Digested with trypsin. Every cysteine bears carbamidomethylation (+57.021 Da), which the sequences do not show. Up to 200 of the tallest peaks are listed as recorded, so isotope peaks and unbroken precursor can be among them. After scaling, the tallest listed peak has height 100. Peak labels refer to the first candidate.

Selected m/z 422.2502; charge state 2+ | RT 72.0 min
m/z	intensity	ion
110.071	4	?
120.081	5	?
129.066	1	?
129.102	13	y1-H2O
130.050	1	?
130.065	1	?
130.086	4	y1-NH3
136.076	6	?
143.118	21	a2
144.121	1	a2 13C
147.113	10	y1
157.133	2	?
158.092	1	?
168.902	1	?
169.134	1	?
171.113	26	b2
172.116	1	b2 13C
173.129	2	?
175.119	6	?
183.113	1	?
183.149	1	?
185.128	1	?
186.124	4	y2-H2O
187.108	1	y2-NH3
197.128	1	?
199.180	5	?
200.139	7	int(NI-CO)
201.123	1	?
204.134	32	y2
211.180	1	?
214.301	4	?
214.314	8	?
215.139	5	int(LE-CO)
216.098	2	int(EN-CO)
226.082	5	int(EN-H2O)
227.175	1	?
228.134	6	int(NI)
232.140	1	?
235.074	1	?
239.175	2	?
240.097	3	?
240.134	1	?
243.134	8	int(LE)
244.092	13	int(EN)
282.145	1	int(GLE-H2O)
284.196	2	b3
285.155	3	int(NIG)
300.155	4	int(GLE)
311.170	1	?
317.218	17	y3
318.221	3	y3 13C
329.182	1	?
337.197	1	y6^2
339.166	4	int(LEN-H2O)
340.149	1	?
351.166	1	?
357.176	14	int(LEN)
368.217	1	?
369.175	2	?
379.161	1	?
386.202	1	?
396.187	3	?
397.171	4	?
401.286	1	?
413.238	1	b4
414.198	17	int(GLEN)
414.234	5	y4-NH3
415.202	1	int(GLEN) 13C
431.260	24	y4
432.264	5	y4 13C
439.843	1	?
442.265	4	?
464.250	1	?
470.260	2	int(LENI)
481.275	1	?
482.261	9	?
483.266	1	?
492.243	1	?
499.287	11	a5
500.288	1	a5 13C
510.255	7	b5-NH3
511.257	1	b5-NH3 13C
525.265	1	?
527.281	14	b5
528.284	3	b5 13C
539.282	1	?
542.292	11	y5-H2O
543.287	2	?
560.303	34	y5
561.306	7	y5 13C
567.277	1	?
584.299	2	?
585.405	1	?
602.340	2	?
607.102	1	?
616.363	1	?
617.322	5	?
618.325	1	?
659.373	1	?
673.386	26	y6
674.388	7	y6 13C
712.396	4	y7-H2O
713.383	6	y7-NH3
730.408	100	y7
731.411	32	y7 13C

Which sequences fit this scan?
#1 LGLENIGK, 99%

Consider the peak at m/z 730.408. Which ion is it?
The ion observed at m/z 730.408 is y7. It represents the last 7 residues (GLENIGK), charge 1+.

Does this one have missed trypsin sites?
Count: 0.